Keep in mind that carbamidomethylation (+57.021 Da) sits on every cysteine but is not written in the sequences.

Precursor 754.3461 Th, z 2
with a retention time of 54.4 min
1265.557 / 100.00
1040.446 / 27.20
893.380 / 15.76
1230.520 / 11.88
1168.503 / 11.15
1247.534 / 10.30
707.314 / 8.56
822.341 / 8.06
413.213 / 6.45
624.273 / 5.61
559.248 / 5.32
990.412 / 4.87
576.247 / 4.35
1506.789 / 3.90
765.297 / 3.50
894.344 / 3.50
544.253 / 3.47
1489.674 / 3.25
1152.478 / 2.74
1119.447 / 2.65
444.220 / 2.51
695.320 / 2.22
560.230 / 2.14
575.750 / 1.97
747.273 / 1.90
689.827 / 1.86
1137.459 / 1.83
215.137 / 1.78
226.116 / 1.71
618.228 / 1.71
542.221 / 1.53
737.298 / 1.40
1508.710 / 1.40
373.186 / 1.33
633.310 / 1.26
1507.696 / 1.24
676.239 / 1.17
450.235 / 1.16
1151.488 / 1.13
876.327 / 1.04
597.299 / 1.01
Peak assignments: 413.213 y3 +HEK, 544.253 y4 +M, 707.314 y5 +Y, 822.341 y6 +D, 893.380 y7 +A, 1040.446 y8 +F, 1168.503 y9 +Q, 1265.557 y10 +P, 689.827 y11²⁺ +L, 1151.488 y9-NH3, 575.750 y9-H2O²⁺, 576.247 y9-NH3²⁺, 624.273 y10-H2O²⁺, 450.235 b4-H2O, 597.299 b5-H2O, 215.137 a2, 226.116 PQ internal, 373.186 PQF internal, 444.220 PQFA internal, 559.248 PQFAD internal
Shortlist:
#1 ELPQFADYMHEK	very strong
Formula: C68H98N16O21S; Calculated monoisotopic mass: 1506.6813 Da; Precursor mass error: -2.4 ppm; Intensity explained: 76%; Bonds covered: 9 of 11; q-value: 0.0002; Measured neutral mass: 1506.678 Da; Order taken from the database: H10-K12

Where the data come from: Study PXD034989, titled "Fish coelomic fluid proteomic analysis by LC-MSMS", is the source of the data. Whole fluids stacked on NuPAGE gel and in-gel trypsin digested; HPLC fractions digested in solution. nanoLC on Aurora C18 column with 120 min (fluids) or 40 min (fractions) gradient, timsTOF Pro PASEF DDA. The enzyme used for digestion was trypsin. The instrument used was timsTOF Pro.